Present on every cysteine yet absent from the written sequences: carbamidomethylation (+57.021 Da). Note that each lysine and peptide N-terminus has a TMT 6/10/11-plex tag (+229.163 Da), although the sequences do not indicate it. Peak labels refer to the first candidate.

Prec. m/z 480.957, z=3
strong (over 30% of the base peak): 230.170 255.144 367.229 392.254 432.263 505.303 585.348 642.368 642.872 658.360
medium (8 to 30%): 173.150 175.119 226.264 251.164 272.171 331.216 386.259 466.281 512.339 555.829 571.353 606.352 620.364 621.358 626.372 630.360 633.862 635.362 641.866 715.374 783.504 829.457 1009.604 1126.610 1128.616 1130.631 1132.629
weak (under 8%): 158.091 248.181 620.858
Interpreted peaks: y_1 175.12 | y_2 272.17 | y_5 783.50 | y_5++ 392.25 | y_7 1009.60 | y_7++ 505.30 | y_8++ 555.83 | b_1 331.22 | b_2 432.26 | b_4 658.36 | b_5 715.37 | b_7++ 585.35 | y_1-NH3 158.09 | y_2-NH3 255.14 | a_4 630.36 | int GPK 512.34 | intact tag 230.17
Possible peptides: {"TTPEGPKPR": 0.99}
Modified residues: only the fixed ones; Elemental formula: C58[13C]8H111N15[15N]2O18; Calculated monoisotopic mass: 1439.8502 Da; Matched intensity: 55%; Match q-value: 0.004; Taxon: Homo sapiens; Measured neutral mass: 1439.849 Da; Termini: one end was not made by the enzyme

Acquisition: Sample species: Homo sapiens. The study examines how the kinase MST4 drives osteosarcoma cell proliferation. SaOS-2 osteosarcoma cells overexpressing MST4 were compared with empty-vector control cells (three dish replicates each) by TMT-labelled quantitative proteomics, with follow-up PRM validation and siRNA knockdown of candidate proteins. Conditions of this sample: strain: SaOS-2; material: osteosarcoma cells; tmt mix: MST4 overexpression and empty vector control, three replicates each. The peptides result from digestion with trypsin. Recorded with HCD fragmentation (instrument: Orbitrap Fusion).